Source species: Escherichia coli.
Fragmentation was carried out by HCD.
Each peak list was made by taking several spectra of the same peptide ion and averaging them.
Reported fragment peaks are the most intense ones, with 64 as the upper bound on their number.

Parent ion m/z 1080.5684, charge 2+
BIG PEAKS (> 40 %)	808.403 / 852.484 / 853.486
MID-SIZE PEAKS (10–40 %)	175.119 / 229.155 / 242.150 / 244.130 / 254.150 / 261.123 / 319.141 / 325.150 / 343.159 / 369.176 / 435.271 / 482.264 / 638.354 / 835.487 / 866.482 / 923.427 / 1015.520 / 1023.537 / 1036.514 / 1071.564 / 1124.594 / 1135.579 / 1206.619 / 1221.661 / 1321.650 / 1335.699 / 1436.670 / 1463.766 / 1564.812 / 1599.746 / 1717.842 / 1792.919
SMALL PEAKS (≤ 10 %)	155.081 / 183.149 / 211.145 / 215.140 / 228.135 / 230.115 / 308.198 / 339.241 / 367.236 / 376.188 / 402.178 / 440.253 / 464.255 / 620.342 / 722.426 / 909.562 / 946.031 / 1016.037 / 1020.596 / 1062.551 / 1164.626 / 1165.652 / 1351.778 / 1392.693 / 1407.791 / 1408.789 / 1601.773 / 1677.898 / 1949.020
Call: LPGVDITQ[+0.9840]NGGSGQLSSIFIR
Match confidence: 0.95
Modifications: deamidation on Q8
Formula: C94H154N26O32
Calculated monoisotopic mass: 2159.1222 Da
Bond coverage: 11 of 20
Protein match: Vitamin B12 transporter BtuB (btuB, P06129)
Location: 69-89
Matched peaks:
- b8-NH3, 808.403
- y13, 1335.699
- y1, 175.119
- y12, 1221.661
- b11-NH3, 1036.514
- b5, 482.264
- internal-PGVD, 369.176
- parent-H2O 2+, 1071.564
- y7, 835.487
- internal-PGV, 254.150
- y3, 435.271
- y20-NH3 2+, 1015.520
- y20-NH3 2+ isotope, 1016.037
- a4, 339.241
- y9, 1020.596
- a2, 183.149
- y6, 722.426
- y11, 1164.626
- b2, 211.145
- b5-H2O, 464.255
- b4, 367.236